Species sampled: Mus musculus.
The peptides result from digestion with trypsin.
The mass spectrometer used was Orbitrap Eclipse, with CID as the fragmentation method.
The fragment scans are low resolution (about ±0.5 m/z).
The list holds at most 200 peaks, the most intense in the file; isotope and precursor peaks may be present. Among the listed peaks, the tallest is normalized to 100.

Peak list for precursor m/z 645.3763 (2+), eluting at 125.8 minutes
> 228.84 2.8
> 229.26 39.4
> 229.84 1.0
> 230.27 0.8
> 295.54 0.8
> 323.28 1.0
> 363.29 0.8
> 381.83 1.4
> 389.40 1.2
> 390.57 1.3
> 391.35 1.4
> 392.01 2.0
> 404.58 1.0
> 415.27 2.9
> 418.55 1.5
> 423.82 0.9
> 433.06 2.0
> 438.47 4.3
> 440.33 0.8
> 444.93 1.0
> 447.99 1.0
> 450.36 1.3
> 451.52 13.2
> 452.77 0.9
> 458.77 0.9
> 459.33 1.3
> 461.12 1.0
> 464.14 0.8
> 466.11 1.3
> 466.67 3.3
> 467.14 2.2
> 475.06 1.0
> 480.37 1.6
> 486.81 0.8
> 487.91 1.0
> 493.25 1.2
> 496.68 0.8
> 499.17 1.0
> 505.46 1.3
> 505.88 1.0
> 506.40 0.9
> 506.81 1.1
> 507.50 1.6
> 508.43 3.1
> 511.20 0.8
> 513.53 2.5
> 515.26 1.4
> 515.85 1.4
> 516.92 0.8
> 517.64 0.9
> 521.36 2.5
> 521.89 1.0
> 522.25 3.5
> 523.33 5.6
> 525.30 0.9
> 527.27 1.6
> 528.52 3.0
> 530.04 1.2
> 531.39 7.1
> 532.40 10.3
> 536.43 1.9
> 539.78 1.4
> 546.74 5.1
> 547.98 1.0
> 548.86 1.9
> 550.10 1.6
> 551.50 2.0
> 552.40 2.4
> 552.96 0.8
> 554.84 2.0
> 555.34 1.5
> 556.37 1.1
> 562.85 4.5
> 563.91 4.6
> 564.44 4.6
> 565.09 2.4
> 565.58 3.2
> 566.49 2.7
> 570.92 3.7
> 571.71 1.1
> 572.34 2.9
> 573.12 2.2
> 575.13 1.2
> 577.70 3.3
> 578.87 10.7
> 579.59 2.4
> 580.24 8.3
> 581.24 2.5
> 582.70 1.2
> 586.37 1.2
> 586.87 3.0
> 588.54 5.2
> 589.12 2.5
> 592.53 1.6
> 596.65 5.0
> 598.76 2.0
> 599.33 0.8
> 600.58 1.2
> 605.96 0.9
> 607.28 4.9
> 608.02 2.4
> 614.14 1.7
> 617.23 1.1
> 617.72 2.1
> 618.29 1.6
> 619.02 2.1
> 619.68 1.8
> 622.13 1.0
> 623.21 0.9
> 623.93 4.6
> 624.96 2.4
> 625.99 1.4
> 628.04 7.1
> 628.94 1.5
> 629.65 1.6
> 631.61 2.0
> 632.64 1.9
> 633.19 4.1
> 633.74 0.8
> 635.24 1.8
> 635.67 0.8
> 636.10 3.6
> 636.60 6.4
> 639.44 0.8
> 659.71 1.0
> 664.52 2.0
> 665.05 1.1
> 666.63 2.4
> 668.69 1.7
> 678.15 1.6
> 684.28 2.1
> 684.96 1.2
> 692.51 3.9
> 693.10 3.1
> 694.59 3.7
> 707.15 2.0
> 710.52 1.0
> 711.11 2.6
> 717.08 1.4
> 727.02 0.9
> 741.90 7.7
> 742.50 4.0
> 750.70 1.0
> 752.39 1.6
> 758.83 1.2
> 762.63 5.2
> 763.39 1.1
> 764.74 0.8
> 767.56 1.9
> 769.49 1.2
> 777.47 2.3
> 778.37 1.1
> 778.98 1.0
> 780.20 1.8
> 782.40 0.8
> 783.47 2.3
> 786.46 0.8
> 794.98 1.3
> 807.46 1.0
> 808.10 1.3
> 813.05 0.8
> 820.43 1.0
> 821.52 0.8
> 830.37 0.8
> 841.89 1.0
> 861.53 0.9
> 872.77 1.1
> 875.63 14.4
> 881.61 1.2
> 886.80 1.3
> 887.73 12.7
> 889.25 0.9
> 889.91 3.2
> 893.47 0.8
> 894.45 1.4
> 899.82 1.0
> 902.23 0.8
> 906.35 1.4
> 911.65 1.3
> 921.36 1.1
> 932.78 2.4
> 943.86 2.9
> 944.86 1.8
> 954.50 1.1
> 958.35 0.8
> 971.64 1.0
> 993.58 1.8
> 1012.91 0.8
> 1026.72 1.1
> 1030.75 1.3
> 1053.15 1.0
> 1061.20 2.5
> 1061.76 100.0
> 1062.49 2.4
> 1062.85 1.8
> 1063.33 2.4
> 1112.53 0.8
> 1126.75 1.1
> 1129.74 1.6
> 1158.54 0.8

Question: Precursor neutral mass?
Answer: The calculation (m/z − 1.00728) × 2 returns 1288.738 Da.

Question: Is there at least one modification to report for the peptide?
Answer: Yes, report a TMTpro tag on the N-terminus.

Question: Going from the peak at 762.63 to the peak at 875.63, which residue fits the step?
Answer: With a residue mass of 113.08, leucine or isoleucine (L/I) matches the gap of 113.00.

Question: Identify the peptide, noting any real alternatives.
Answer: (tmtpro)-IMNVIGEPI (0.95)

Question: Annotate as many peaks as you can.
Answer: 229.26 y2, 415.27 y4, 528.52 y5, 762.63 b4, 875.63 b5, 932.78 b6, 1061.76 b7, 531.39 b2-H2O, 532.40 b2-NH3

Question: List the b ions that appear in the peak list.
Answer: b4, b5, b6 and b7.